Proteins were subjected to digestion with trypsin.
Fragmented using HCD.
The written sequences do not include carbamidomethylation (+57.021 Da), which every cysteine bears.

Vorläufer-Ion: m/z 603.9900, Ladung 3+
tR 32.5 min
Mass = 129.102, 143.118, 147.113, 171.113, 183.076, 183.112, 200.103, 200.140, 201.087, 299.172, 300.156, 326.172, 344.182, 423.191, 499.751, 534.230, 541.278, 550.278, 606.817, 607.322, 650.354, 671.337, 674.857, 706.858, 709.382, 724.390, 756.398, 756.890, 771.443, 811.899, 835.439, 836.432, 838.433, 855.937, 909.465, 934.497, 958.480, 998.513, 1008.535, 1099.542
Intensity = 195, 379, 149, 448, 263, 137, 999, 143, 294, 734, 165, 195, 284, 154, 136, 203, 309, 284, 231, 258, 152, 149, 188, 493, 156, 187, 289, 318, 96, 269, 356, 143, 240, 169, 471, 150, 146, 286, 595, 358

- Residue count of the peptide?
  Length: 16 residues.

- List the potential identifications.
  1. VAQVAEITYGQKVM(+15.99)EK | 99%

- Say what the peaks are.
  129.102  y1-H2O
143.118  a2
147.113  y1
171.113  b2
183.076  internal AE-H2O
200.103  internal AQ
201.087  internal AE
299.172  b3
300.156  internal VAE
326.172  internal EIT-H2O
344.182  internal EIT
423.191  y3
499.751  y8 2+
541.278  y9-H2O 2+
550.278  y9 2+
606.817  y10 2+
607.322  y10 2+ 13C
650.354  y5
671.337  y11 2+
674.857  y12-CH4SO 2+
706.858  y12 2+
724.390  y13-CH4SO 2+
756.398  y13 2+
811.899  y14-NH3 2+
835.439  y7
855.937  y15 2+
934.497  y8-CH4SO
958.480  b9-NH3
998.513  y8
1099.542  y9